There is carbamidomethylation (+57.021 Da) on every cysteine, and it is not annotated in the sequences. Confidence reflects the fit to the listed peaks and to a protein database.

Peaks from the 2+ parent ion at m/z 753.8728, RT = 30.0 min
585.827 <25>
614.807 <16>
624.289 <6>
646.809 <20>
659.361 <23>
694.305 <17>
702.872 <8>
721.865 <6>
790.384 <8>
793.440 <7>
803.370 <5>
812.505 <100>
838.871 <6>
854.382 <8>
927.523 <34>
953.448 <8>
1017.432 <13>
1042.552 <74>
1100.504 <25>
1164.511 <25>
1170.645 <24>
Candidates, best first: {"TIKFYTECLGM[+15.9949]K": 0.90}
Modified residues: oxidation on M11
Elemental formula: C67H107N15O20S2
Precursor error: +3.5 ppm
Share of listed intensity explained: 20%
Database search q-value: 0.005
Measured neutral mass: 1505.731 Da
Peak assignments: [(624.289, "y(5)"), (854.382, "y(7)"), (1164.511, "y(9)"), (646.809, "y(10)²⁺"), (790.384, "y(7)-CH4SO"), (953.448, "y(8)-CH4SO"), (614.807, "y(10)-CH4SO²⁺")]

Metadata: Material from Arabidopsis thaliana was analysed. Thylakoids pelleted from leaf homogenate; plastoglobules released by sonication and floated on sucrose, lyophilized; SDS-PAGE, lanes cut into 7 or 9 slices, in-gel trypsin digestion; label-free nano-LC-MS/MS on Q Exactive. Conditions of this sample: strain: Col-0; time: 2.5 weeks growth; medium: soil, 16 hour photoperiod. Proteins were cut into peptides with trypsin. Spectra were acquired on Q Exactive.